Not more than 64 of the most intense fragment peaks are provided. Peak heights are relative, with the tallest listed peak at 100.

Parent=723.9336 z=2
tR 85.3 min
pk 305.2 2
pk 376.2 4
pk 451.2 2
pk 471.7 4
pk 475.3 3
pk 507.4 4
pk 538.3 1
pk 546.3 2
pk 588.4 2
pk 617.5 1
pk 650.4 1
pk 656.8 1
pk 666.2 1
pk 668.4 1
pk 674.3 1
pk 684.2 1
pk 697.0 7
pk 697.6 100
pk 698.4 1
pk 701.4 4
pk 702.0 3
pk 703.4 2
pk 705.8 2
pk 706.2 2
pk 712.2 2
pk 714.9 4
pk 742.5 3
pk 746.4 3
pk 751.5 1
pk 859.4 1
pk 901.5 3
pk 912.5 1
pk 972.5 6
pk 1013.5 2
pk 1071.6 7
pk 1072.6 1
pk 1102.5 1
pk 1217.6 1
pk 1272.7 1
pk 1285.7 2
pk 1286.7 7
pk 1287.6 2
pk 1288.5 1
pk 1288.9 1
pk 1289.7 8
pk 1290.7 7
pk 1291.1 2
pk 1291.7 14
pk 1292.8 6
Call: (+304.21)-AVAAELTAALGR
Certainty: 0.99
Modified residues: a TMTpro tag on the N-terminus | Molecular formula: C57[13C]7H112N16[15N]2O19 | Calculated monoisotopic mass: 1445.8527 Da | Bond coverage: 5 of 11 | Source protein: Carrier domain-containing protein (KY5_2298c, A0A291Q723) | Protein positions: 2543-2554 | Residues whose order the peaks leave open: A4-E5, L6-G11
Fragment annotation: 376.2: b1, 475.3: b2, 546.3: b3, 701.4: y7, 714.9: precursor-H2O++, 746.4: b5, 901.5: y9, 972.5: y10, 1071.6: y11, 1072.6: y11 M+1, 1272.7: b11

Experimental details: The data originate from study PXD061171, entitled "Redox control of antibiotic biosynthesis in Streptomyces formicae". The sample analysed here came from Streptomyces formicae. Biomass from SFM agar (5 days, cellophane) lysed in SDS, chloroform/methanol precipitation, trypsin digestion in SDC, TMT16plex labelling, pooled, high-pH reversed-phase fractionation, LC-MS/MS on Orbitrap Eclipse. The sample: material: whole-cell biomass; medium: SFM agar; time: 5 days growth. The protease here was trypsin. Spectra from Orbitrap Eclipse, fragmentation method CID. Fragment tolerance: 0.5 m/z.